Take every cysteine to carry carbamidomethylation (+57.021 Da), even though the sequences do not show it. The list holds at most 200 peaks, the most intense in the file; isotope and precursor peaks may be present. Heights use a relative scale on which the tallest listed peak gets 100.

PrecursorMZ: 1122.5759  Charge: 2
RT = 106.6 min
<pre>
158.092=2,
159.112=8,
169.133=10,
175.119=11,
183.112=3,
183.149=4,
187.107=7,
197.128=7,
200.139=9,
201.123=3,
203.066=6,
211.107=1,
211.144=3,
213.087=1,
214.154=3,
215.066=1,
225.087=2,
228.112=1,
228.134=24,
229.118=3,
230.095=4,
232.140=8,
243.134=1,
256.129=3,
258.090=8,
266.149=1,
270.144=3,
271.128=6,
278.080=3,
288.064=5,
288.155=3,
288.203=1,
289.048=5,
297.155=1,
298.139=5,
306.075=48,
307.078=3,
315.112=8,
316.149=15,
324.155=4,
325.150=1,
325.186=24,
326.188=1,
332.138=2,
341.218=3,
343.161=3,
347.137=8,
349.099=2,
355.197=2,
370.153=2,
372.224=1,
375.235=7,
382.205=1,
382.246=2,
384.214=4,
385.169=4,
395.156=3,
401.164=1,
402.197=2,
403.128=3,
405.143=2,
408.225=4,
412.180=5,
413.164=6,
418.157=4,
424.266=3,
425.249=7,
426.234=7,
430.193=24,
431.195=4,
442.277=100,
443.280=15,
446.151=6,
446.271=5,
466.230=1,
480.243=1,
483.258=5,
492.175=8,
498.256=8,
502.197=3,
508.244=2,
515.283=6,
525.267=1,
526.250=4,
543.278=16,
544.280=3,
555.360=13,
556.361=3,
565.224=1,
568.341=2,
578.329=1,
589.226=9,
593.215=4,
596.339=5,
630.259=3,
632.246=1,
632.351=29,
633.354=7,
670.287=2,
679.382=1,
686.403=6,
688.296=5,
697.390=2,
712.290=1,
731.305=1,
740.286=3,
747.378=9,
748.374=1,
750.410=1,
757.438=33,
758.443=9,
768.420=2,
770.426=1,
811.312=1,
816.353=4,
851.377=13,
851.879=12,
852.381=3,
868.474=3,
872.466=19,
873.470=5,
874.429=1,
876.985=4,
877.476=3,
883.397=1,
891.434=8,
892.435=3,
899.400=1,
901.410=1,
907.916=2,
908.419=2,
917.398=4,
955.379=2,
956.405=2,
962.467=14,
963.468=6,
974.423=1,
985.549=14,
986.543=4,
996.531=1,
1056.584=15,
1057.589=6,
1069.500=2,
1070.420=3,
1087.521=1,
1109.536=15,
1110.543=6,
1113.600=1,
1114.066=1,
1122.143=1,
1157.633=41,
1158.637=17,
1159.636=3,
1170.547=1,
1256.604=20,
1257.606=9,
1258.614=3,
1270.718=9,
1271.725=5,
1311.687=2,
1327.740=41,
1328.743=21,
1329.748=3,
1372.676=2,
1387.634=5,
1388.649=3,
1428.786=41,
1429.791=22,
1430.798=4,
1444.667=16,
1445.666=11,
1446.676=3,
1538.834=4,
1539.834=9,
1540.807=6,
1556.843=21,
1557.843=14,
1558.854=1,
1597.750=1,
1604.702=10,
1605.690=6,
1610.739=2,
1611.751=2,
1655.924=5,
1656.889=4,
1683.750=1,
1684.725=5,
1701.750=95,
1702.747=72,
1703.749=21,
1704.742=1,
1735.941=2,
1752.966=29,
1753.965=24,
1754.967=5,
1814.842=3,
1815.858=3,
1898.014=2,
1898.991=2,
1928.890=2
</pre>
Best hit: SVCEP(ox)VQTGITAIDAMIPIGR
Confidence in the match: 0.90
Lower-ranked matches: none found
PTMs: oxidation on P5 | Monoisotopic mass: 2243.1290 Da | Error: +3.7 ppm | Protein match: ATP synthase subunit alpha (atpA, G9FIC2) | Residues: 142-162 | Organism: Phaeocystis antarctica | Neutral mass: 2243.137 Da | Stretches of unproven order: S1-V2, E4-P5, P18-I19
Annotation:
y1-NH3: 158.092
a2: 159.112
y1: 175.119
b2: 187.107
y2: 232.140
b3: 347.137
internal-CEP(ox): 403.128
y4-H2O: 424.266
y4-NH3: 425.249
internal-IDAM: 431.195
y4: 442.277
y4 isotope: 443.280
internal-VCEP(ox): 502.197
y5: 555.360
y5 isotope: 556.361
b5: 589.226
b6-H2O: 670.287
y6: 686.403
b6: 688.296
y7: 757.438
y7 isotope: 758.443
b7: 816.353
y8: 872.466
y8 isotope: 873.470
b8-H2O: 899.400
b8: 917.398
b9-H2O: 956.405
b9: 974.423
y9: 985.549
y10: 1056.584
y10 isotope: 1057.589
b10-H2O: 1069.500
precursor-NH3 2+: 1114.066
y11: 1157.633
y11 isotope: 1158.637
y11 2nd isotope: 1159.636
b11-H2O: 1170.547
y12: 1270.718
y12 isotope: 1271.725
y13: 1327.740
y13 isotope: 1328.743
y13 2nd isotope: 1329.748
b13: 1372.676
y14: 1428.786
y14 isotope: 1429.791
y14 2nd isotope: 1430.798
y15-H2O: 1538.834
y15: 1556.843
y15 isotope: 1557.843
y15 2nd isotope: 1558.854
y16: 1655.924
y18: 1898.014
Probably mixed in: SDINLPCGM(ox)FFAQDWASLR (2+), giving b2 203.066, y2 288.203, b3 316.149, y3 375.235, b4 430.193, y4 446.271, b5 543.278, y5 632.351, y6 747.378, y12 1444.667, y13 1604.702, y14 1701.750, y15 1814.842

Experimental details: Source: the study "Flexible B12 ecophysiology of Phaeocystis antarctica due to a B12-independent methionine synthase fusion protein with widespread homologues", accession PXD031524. organism=Phaeocystis antarctica. Digestion of the proteins employed trypsin. Spectra from Q Exactive.